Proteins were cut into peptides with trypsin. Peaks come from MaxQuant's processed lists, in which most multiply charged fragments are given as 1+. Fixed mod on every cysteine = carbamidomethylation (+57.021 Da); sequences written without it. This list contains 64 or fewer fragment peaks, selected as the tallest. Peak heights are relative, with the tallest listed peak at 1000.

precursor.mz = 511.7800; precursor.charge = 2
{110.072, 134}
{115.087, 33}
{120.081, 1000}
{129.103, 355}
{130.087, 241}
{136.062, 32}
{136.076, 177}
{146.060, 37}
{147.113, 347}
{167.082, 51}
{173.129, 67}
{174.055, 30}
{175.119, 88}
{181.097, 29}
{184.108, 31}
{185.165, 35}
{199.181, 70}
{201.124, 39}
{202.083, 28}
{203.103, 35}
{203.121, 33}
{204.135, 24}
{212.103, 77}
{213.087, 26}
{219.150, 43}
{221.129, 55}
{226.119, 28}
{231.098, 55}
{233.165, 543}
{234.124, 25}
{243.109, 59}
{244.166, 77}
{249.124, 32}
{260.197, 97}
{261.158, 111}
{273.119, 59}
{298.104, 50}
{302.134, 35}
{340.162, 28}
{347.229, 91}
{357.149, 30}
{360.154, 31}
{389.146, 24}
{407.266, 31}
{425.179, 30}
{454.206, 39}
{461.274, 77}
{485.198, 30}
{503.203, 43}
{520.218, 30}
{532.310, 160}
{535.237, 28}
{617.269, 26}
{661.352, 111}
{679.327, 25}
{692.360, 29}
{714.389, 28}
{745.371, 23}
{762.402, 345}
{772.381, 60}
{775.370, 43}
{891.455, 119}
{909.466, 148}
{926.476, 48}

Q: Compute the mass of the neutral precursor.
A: Taking the proton mass 1.00728 off the m/z and then multiplying by 2 gives 1021.545 Da.

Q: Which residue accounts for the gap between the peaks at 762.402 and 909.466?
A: The residue matching the gap of 147.064 is phenylalanine (F), residue mass 147.068.

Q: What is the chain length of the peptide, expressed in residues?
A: The peptide has 9 residues.

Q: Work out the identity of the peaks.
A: imm(F) = 120.081, a2 = 233.165, y1-18 = 129.103, y1 = 147.113, y7 = 762.402, y1-17 = 130.087, y5 = 532.310, y8 = 909.466, y8-18 = 891.455, b2 = 261.158, y6 = 661.352, y2 = 260.197, y3 = 347.229, y4 = 461.274, internal SL-28 = 173.129, internal ANS = 273.119, internal FT-28 = 221.129, internal TE = 231.098, internal SL = 201.124, internal TE-28 = 203.103, internal TEA = 302.134, internal FT = 249.124, internal NS = 202.083, internal TE-18 = 213.087, y7-17 = 745.371

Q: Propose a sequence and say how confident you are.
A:
1. IFTEANSLK - 99%

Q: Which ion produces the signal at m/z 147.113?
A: The peak at m/z 147.113 is assigned to y1, which represents the last residue (K), charge 1+.

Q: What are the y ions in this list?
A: y1, y2, y3, y4, y5, y6, y7 and y8.

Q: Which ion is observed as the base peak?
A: The identity of the m/z 120.081 peak is imm(F): the immonium ion of phenylalanine.